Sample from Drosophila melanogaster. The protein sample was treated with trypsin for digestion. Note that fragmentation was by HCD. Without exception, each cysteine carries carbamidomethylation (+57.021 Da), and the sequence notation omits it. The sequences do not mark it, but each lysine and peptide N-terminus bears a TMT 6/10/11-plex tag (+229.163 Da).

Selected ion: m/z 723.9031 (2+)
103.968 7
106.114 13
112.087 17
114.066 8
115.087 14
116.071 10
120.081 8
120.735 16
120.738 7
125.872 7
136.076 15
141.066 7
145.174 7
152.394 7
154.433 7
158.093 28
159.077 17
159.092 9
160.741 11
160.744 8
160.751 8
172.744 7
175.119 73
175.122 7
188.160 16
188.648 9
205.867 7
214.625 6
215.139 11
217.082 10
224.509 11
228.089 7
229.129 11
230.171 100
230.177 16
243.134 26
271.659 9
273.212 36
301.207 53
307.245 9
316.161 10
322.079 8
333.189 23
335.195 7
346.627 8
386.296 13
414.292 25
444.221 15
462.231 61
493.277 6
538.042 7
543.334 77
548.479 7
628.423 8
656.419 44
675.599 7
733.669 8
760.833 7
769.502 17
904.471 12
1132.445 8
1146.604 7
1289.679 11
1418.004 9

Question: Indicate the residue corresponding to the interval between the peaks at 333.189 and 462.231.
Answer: The residue mass of glutamate (E) is 129.043, which matches the gap of 129.042.

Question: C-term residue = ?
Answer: R (arginine).

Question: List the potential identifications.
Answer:
1. ALEILTDESAR (near certain, 99%)

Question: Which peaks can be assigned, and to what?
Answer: 230.171 tag ion, 543.334 b3, 175.119 y1, 462.231 y4, 301.207 b1, 656.419 b4, 273.212 a1, 158.093 y1-NH3, 243.134 LE internal, 414.292 b2, 333.189 y3, 769.502 b5, 112.087 immonium R-NH3, 159.077 SA internal, 444.221 y4-H2O, 386.296 a2, 904.471 y8, 215.139 LT internal, 229.129 y2-NH3, 217.082 TD internal, 316.161 y3-NH3, 628.423 a4, 1146.604 y10, 141.066 SA-H2O internal

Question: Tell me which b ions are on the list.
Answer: b1, b2, b3, b4 and b5.